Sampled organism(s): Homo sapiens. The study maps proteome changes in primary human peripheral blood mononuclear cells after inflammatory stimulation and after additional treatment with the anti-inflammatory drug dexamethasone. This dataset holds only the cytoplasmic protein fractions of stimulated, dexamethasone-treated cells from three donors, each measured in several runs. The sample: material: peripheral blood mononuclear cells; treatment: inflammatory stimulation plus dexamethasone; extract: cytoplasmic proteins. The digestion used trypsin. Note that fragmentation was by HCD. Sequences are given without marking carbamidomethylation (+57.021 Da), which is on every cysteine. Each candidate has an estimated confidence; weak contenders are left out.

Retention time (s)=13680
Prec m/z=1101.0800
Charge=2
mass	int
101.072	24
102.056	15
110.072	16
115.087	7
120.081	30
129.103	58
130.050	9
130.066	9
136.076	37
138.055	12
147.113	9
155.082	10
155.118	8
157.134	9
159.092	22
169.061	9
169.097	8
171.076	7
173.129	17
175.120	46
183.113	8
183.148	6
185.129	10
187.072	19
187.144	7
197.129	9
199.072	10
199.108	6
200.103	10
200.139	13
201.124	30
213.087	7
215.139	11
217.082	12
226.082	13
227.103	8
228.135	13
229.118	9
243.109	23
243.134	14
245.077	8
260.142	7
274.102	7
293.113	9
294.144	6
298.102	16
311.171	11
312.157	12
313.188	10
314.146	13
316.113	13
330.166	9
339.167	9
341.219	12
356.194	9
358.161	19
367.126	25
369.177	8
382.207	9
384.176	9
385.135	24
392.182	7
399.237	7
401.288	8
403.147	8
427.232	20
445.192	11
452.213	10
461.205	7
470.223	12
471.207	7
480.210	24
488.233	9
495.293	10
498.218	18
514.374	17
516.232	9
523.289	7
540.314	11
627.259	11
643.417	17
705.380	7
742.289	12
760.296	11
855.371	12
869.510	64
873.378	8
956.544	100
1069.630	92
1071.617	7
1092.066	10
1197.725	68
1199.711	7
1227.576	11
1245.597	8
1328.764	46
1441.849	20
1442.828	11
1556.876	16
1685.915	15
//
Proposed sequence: EGESLEDLMKLSPEELLLR
Match probability: 90%
Modified residues: none; Chemical formula: C95H161N23O34S; Calculated monoisotopic mass: 2200.1297 Da; Intensity explained: 57%; From protein: Plastin-2 (LCP1, P13796); Location: 254-272; Protein's organism: Homo sapiens; Observed mass: 2200.145 Da; Order not shown by the fragments: E1-G2, P13-E14
Ion assignments: y1 +R at 175.120 | y3 +LL at 401.288 | y4 +L at 514.374 | y5 +E at 643.417 | y7 +PE at 869.510 | y8 +S at 956.544 | y9 +L at 1069.630 | y10 +K at 1197.725 | y11 +M at 1328.764 | y12 +L at 1441.849 | y13 +D at 1556.876 | y14 +E at 1685.915 | b2 +EG at 187.072 | b3 +E at 316.113 | b4 +S at 403.147 | b5 +L at 516.232 | b7 +ED at 760.296 | b8 +L at 873.378 | b11 +MKL at 1245.597 | b2-18 at 169.061 | b3-18 at 298.102 | b4-18 at 385.135 | b5-18 at 498.218 | b6-18 at 627.259 | b7-18 at 742.289 | b8-18 at 855.371 | a1 at 102.056 | a5 at 488.233 | precursor-18^2 at 1092.066 | internal SL-28 at 173.129 | internal SL-18 at 183.113 | internal ES-18 at 199.072 | internal PE-28 at 199.108 | internal SL at 201.124 | internal LE-28 at 215.139 | internal ES at 217.082 | internal PE at 227.103 | internal DL at 229.118 | internal LE at 243.134 | internal ED at 245.077 | internal MK at 260.142 | internal GES at 274.102 | internal ESL-18 at 312.157 | internal ESL at 330.166 | internal LED at 358.161 | internal SLED at 445.192